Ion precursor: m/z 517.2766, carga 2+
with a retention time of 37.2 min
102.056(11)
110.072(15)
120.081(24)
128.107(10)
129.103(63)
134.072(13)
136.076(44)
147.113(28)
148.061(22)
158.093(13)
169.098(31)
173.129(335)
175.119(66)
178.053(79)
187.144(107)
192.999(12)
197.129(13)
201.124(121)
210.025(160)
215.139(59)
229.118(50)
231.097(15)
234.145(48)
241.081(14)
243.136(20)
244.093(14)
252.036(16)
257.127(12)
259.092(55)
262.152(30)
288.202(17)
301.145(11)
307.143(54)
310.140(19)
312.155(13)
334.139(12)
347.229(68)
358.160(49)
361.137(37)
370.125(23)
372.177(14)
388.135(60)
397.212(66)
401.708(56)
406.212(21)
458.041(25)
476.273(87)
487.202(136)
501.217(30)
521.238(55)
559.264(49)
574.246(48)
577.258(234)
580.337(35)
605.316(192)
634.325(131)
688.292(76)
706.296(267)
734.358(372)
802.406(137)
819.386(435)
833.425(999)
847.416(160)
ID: TVVEEELSK
Certainty: 99%
Other possibilities: none close
Mass error: +4.6 ppm; From protein: 14-3-3-like protein (P52908); Location: 90-98; Organism: Chlamydomonas reinhardtii; Measured neutral mass: 1032.539 Da
Fragment ions: 102.056 -> imm. E, 129.103 -> y1-H2O, 147.113 -> y1, 173.129 -> a2, 201.124 -> b2, 215.139 -> int. EL-CO, 229.118 -> int. VE, 231.097 -> int. EE-CO, 234.145 -> y2, 241.081 -> int. EE-H2O, 243.136 -> int. EL, 259.092 -> int. EE, 347.229 -> y3, 358.160 -> int. VEE, 370.125 -> int. EEE-H2O, 372.177 -> int. EEL, 388.135 -> int. EEE, 476.273 -> y4, 487.202 -> int. VEEE, 501.217 -> int. EEEL, 605.316 -> y5, 734.358 -> y6, 833.425 -> y7

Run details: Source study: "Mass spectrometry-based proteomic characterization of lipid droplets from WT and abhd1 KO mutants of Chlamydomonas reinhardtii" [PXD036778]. The sample was sourced from Chlamydomonas reinhardtii. Peptides were generated by digestion with trypsin. Note that the instrument was Q Exactive HF.